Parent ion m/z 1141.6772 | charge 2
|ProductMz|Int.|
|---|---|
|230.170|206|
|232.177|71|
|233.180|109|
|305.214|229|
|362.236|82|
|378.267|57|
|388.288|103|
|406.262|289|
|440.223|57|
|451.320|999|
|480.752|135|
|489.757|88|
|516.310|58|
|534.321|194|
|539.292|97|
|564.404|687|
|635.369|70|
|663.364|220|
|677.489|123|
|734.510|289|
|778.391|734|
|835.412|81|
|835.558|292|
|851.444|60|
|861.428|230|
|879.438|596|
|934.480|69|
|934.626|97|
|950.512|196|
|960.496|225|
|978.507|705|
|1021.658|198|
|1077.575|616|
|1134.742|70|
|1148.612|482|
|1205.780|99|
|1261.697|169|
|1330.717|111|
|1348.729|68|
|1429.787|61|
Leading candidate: [TMTpro]-TQEDTVVALSVTGILK[TMTpro]
Certainty: 0.99
Modified residues: a TMTpro tag on the N-terminus and a TMTpro tag on K16 | Calculated mass: 2281.3390 Da | Error: +0.4 ppm | Explained intensity: 88% | Backbone bonds with an ion: 15 of 15 | From protein: WD repeat-containing protein 7 (Wdr7, Q9ERH3) | Protein positions: 172-187 | Species: Rattus norvegicus
Peak identities:
  451.32 y1
  778.39 b4
  978.51 b6
  564.40 y2
  1077.58 b7
  879.44 b5
  1148.61 b8
  835.56 y5
  734.51 y4
  406.26 b1
  861.43 b5-H2O
  305.21 whole tag
  960.50 b6-H2O
  663.36 b3
  1021.66 y7
  950.51 a6
  534.32 b2
  1261.70 b9
  677.49 y3
  1330.72 b10-H2O
  1205.78 y9
  934.63 y6
  1134.74 y8
  635.37 a3
  1348.73 b10
  1429.79 b11-H2O
  851.44 a5
  516.31 b2-H2O
  378.27 a1

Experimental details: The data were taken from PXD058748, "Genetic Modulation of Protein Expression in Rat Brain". In terms of species, the sample is from Rattus norvegicus. Sample details: material: whole brain. Proteins were subjected to digestion with trypsin. Spectra were recorded on Orbitrap Fusion using HCD fragmentation.